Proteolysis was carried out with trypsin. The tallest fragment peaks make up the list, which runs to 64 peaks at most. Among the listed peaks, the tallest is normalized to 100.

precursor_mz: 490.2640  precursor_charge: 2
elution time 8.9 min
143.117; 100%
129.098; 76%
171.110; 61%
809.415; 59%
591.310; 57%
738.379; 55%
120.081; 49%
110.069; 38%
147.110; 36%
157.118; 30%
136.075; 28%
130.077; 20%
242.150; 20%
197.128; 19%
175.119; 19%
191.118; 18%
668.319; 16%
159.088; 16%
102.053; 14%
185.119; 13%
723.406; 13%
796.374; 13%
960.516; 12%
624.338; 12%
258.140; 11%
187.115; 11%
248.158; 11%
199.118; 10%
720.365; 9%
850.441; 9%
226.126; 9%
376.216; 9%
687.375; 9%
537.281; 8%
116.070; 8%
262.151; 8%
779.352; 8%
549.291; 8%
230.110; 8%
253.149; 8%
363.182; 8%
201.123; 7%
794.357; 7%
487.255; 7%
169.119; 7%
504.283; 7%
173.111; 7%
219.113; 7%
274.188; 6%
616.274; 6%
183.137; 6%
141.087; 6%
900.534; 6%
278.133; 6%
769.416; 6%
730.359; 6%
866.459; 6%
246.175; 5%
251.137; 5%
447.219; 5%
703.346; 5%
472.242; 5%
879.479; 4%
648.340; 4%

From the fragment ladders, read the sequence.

Precursor neutral mass is 978.513 Da (m/z 490.2640, charge state 2+).

y ladder as read from the C-terminus, with water plus a proton (19.018) as the base:
y1 147.110: +128.092 = K
y2 248.158: +101.048 = T
y3 376.216: +128.058 = Q
y4 504.283: +128.067 = Q
y5 591.310: +87.027 = S
y6 738.379: +147.069 = F
y7 809.415: +71.036 = A
MH+ - last y ion: 170.11 = a gap, perhaps A + V, or G + L/I

From a start of one proton (1.007), the b ions read from the N-terminal end:
b2 171.110: +170.103 = a gap, perhaps A + V, or G + L/I
b3 242.150: +71.040 = A

Sequence with mass gaps: [gap 170.103]AFSQQTK.

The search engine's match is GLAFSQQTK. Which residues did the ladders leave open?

- GL: calculated 170.106, observed 170.103
Calculated mass 978.513 Da; observed 978.513 Da.

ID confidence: confident, 99%
Fragment ions: 120.081: imm. F; 143.117: a2; 147.110: y1; 171.110: b2; 191.118: int(AF-CO); 219.113: int(AF); 242.150: b3; 248.158: y2; 376.216: y3; 487.255: y4-NH3; 504.283: y4; 591.310: y5; 720.365: y6-H2O; 738.379: y6; 809.415: y7